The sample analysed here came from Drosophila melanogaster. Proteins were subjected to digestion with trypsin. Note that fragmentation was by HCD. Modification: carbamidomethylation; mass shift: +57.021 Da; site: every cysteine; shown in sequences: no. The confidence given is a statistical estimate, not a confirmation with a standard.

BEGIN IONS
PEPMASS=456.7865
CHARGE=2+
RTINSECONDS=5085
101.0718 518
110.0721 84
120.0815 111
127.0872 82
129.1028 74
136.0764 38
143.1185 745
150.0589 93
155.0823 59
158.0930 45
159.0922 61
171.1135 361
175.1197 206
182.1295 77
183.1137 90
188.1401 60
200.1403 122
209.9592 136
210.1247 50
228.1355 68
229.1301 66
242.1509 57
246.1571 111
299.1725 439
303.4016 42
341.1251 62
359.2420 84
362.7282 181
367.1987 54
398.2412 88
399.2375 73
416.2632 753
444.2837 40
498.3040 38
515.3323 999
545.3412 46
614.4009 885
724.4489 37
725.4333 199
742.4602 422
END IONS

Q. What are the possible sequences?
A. GLQVVGLAR (99%)

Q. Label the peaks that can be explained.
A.
- 515.3323: y5
- 614.4009: y6
- 416.2632: y4
- 143.1185: a2
- 101.0718: imm(Q)
- 299.1725: b3
- 742.4602: y7
- 171.1135: b2
- 175.1197: y1
- 725.4333: y7-NH3
- 200.1403: int QV-CO
- 246.1571: y2
- 398.2412: b4
- 359.2420: y3
- 399.2375: y4-NH3
- 228.1355: int QV
- 229.1301: y2-NH3
- 242.1509: int LQ
- 158.0930: y1-NH3
- 498.3040: y5-NH3

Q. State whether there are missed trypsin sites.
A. Zero missed sites.

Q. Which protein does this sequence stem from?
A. SD06635p (CG10962, Q95R56), residues 30 to 38; the same sequence is also encoded elsewhere (other genes: 1).

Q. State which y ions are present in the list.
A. y1, y2, y3, y4, y5, y6 and y7.

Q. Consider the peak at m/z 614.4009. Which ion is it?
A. For m/z 614.4009, the assignment is y6: the last 6 residues (VVGLAR), charge 1+.